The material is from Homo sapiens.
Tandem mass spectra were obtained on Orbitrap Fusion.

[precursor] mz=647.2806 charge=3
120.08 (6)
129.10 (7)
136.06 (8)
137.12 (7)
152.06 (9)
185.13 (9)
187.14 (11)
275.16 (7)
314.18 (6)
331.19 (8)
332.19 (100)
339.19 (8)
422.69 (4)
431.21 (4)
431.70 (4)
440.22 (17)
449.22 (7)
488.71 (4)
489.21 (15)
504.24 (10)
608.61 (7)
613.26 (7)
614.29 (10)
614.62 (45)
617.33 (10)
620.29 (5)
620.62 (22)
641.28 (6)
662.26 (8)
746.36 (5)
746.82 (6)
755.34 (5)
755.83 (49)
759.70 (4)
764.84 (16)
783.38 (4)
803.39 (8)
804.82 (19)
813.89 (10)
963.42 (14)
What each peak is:
m/z 120.08: imm(F)
m/z 185.13: y1
m/z 275.16: b4-H3PO4^2+
m/z 332.19: y2
m/z 339.19: b5-H3PO4^2+
m/z 422.69: b6-H2O^2+
m/z 440.22: b7-H3PO4^2+
m/z 489.21: b7^2+
m/z 504.24: y4
m/z 613.26: b10-H3PO4^2+
m/z 614.62: precursor-H3PO4^3+
m/z 617.33: y5
m/z 641.28: precursor-H2O^3+
m/z 662.26: b10^2+
m/z 746.36: y6
m/z 755.83: b13-H3PO4^2+
m/z 764.84: y13-H3PO4^2+
m/z 803.39: y7
m/z 804.82: b13^2+
m/z 963.42: y8
Likeliest peptide: FR[+10.0083]R[+10.0083]S[+79.9663]QSDC[+57.0215]GELGDFR[+10.0083]
Match confidence: good, 90%
Also possible: FR[+10.0083]R[+10.0083]SQS[+79.9663]DC[+57.0215]GELGDFR[+10.0083] - speculative, 10%
The doubt is over which residue is modified.
Mods: a heavy SILAC label on R2, a heavy SILAC label on R3, phosphorylation on S4, carbamidomethylation on C8 and a heavy SILAC label on R15
Calculated mass: 1938.8186 Da
Backbone bonds with an ion: 7 of 14
Organism: Homo sapiens
Observed mass: 1938.820 Da